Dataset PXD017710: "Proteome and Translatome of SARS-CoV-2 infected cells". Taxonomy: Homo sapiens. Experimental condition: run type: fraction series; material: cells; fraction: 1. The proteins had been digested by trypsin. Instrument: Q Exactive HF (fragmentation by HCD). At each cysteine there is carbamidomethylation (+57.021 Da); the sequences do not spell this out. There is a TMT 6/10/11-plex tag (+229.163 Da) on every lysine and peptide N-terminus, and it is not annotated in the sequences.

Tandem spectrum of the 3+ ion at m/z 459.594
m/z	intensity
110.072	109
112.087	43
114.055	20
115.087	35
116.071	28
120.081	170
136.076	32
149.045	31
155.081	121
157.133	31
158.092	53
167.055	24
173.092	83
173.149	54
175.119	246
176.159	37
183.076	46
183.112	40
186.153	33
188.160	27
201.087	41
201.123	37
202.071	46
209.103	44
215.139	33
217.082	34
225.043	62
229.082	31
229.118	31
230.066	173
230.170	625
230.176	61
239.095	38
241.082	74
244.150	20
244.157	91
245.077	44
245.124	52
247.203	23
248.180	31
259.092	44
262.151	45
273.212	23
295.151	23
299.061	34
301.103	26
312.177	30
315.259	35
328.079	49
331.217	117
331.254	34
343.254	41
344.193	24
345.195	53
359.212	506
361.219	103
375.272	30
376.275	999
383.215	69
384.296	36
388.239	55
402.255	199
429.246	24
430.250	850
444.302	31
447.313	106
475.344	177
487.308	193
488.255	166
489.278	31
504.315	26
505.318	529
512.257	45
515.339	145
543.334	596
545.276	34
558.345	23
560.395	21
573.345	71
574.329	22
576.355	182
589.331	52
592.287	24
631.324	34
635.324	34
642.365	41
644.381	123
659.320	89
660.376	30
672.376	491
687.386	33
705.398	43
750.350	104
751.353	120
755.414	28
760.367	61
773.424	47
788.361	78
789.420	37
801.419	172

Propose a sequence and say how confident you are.
EALEEAEK
Certainty: 0.99
Other possibilities: none

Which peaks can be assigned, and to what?
376.275 [y_1] | 430.250 [b_2] | 230.170 [intact tag] | 543.334 [b_3] | 505.318 [y_2] | 359.212 [b_1] | 672.376 [b_4] | 402.255 [a_2] | 487.308 [y_2-H2O] | 576.355 [y_3] | 801.419 [b_5] | 515.339 [a_3] | 644.381 [a_4] | 331.217 [a_1] | 244.157 [y_2-H2O++] | 173.092 [int(EA-CO)] | 241.082 [int(EE-H2O)] | 773.424 [a_5] | 183.076 [int(EA-H2O)] | 259.092 [int(EE)] | 705.398 [y_4] | 201.087 [int(EA)] | 687.386 [y_4-H2O] | 558.345 [y_3-H2O]
Apparently also in the isolation window: ITESEEVVSR/3 at m/z 459.92, with 175.119 [y_1] | 262.151 [y_2] | 361.219 [y_3] | 444.302 [b_2] | 573.345 [b_3] | 589.331 [y_5] | 660.376 [b_4] | 789.420 [b_5]